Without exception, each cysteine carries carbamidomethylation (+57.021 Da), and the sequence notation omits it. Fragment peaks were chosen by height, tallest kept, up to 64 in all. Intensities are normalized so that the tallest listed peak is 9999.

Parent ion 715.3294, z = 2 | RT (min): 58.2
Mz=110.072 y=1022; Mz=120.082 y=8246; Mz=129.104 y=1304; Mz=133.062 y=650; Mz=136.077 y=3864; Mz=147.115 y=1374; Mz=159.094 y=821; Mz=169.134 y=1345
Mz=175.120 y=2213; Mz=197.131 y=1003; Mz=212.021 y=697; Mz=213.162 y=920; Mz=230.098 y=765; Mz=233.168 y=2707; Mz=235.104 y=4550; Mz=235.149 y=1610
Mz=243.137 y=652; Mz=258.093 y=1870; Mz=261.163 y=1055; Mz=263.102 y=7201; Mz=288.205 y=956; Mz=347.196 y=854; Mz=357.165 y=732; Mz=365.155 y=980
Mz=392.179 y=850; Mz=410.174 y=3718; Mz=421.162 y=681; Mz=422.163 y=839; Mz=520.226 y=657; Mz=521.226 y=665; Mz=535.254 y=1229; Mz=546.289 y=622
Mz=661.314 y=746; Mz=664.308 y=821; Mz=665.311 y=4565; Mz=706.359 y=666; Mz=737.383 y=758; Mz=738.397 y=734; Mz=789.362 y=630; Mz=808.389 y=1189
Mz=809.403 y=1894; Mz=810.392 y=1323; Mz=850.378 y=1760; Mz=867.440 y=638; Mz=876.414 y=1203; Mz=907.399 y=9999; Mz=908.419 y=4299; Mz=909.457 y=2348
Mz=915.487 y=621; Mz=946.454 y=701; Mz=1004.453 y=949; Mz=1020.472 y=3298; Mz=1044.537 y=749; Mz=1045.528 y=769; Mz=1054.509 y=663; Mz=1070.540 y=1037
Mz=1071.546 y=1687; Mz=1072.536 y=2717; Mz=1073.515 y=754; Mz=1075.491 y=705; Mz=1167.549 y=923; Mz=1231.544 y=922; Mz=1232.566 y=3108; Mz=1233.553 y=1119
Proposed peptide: DFFIGGEEGMAEK
Certainty: very high, 99%
Other candidates: none in contention
Modified residues: none | Formula: C63H92N14O22S | Mass error: +14.8 ppm | Backbone bonds with an ion: 8 of 12 | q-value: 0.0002 | Source protein: Nuclear migration protein nudC (NUDC, Q9Y266) | Residues: 41-53 | Species: Homo sapiens | Residues the ladder does not order: D1-F2, G6-E7, G9-M10, A11-E12
Matched peaks:
m/z 120.082: immonium F
m/z 129.104: y1-H2O
m/z 147.115: y1
m/z 235.104: a2
m/z 263.102: b2
m/z 347.196: y3
m/z 410.174: b3
m/z 535.254: y5
m/z 664.308: y6
m/z 850.378: y8
m/z 907.399: y9
m/z 1020.472: y10
m/z 1167.549: y11

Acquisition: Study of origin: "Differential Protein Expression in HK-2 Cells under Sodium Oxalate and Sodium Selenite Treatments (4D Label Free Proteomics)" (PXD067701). Biological source: Homo sapiens. Urea lysis, FASP trypsin digestion; nanoLC (EASY nLC 1200, 30 cm C18, 150 min gradient) on Q Exactive HF-X, data-dependent acquisition, HCD top 60. Sample conditions: strain: HK-2; material: cells. The proteins were cleaved with trypsin. How were the ions fragmented? By HCD.